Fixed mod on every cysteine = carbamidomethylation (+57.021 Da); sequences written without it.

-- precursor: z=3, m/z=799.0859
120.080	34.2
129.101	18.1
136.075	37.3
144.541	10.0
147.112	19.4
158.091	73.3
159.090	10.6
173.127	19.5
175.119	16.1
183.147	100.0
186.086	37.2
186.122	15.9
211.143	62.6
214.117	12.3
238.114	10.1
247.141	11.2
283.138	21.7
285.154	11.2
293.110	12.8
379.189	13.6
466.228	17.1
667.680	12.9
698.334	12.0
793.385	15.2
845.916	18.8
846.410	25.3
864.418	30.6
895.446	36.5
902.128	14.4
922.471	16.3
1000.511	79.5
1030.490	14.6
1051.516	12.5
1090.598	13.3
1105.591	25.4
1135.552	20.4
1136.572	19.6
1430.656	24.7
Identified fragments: [(147.112, "y1 +K"), (466.228, "y4 +STM"), (864.418, "y8"), (1135.552, "y11 +GDV"), (1430.656, "y14 +TGH"), (845.916, "y16 2+ +FI"), (895.446, "y17 2+ +V"), (1000.511, "y19 2+ +PI"), (1105.591, "y21 2+ +PL"), (186.086, "b2 +NA"), (283.138, "b3 +P"), (129.101, "y1-H2O"), (846.410, "y8-H2O"), (379.189, "b4-NH3"), (158.091, "a2"), (183.147, "int. PL-CO"), (211.143, "int. PL"), (247.141, "int. VF"), (120.080, "imm(F)")]
Call: NAPLPIVFITGHGDVPMAVSTMK
Confidence: highly likely, 90%
Formula: C108H175N27O30S2
Calculated monoisotopic mass: 2394.2440 Da
Mass error: -3.4 ppm
Bond coverage: 10 of 22
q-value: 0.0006
Order not shown by the fragments: N1-A2, P5-I6, F8-I9, T10-H12, G13-V15, P16-V19, S20-M22

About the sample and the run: The digest was prepared with trypsin. Spectra were acquired by HCD fragmentation; the instrument was Orbitrap Exploris 480.